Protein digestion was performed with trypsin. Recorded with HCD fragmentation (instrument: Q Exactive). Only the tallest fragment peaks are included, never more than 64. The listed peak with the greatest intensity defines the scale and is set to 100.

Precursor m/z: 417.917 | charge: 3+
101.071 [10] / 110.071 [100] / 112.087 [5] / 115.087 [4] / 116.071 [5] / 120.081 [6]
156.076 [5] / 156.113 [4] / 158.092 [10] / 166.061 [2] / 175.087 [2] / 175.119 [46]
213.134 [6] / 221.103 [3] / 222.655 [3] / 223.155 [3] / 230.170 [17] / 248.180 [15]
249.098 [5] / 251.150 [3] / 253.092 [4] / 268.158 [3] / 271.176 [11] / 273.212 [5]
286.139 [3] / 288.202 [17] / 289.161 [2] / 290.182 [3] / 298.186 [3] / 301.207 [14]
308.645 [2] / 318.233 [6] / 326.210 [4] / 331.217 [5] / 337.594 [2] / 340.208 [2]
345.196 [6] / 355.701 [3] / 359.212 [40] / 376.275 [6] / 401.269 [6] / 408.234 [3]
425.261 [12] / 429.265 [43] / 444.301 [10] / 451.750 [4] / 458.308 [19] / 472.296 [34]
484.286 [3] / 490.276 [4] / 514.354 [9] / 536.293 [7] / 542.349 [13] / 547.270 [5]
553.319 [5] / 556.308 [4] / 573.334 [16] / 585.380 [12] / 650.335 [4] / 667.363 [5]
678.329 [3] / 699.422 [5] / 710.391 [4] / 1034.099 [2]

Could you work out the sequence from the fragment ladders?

The neutral mass is 1250.729 Da for the 3+ precursor at m/z 417.917.

y series | from C-terminus | start H2O + H+ (19.018):
y1 175.119: +156.101 = R
y2 288.202: +113.083 = L/I
y3 425.261: +137.059 = H
y4 553.319: +128.058 = Q
y5 667.363: +114.044 = N
The gap from the last y ion to the whole peptide (MH+) is 584.37, which corresponds to an unresolved gap

b ladder, starting at 1.007 for a proton, read from the N-terminus:
b1 359.212: +358.205 = E with the terminal +229.16
b2 472.296: +113.084 = L/I
b3 585.380: +113.084 = L/I
b4 699.422: +114.042 = N

The peptide that matches is (+229.16)-EILNQHLR, with a calculated mass of 1250.730 Da. Note that the steps do not separate L from I.

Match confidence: 99%
Annotated peaks:
| m/z | ion |
|---|---|
| 175.119 | y1 |
| 288.202 | y2 |
| 425.261 | y3 |
| 213.134 | y3++ |
| 553.319 | y4 |
| 667.363 | y5 |
| 359.212 | b1 |
| 472.296 | b2 |
| 585.380 | b3 |
| 699.422 | b4 |
| 158.092 | y1-NH3 |
| 271.176 | y2-NH3 |
| 408.234 | y3-NH3 |
| 536.293 | y4-NH3 |
| 650.335 | y5-NH3 |
| 331.217 | a1 |
| 444.301 | a2 |
| 223.155 | internal-HL-CO |
| 251.150 | internal-HL |
| 101.071 | Imm-Q |
| 110.071 | Imm-H |
| 112.087 | Imm-R-NH3 |
| 230.170 | whole tag |